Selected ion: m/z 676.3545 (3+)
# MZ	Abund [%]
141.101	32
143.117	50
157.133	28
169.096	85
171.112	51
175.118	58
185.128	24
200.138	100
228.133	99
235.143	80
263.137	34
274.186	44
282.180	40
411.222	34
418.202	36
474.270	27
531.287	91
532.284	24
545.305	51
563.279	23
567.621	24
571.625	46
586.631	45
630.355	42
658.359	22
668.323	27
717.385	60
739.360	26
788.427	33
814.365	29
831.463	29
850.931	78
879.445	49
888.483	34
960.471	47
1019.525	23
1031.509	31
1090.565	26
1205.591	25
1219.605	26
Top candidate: GLVPAIEAADAMTK(glut)AAEVR, fair
Precursor neutral mass: 2026.042 Da
Peak labels: 175.118 y1 | 274.186 y2 | 474.270 y4 | 545.305 y5 | 888.483 y7 | 1019.525 y8 | 1090.565 y9 | 1205.591 y10 | 879.445 y16^2+ | 586.631 y16^3+ | 171.112 b2 | 143.117 a2

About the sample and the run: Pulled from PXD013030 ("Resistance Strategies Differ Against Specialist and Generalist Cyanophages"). Experimental condition: organism: Synechococcus; treatment: cyanophage infection. Peptides were produced with trypsin as the protease. Acquisition: HCD on Q Exactive.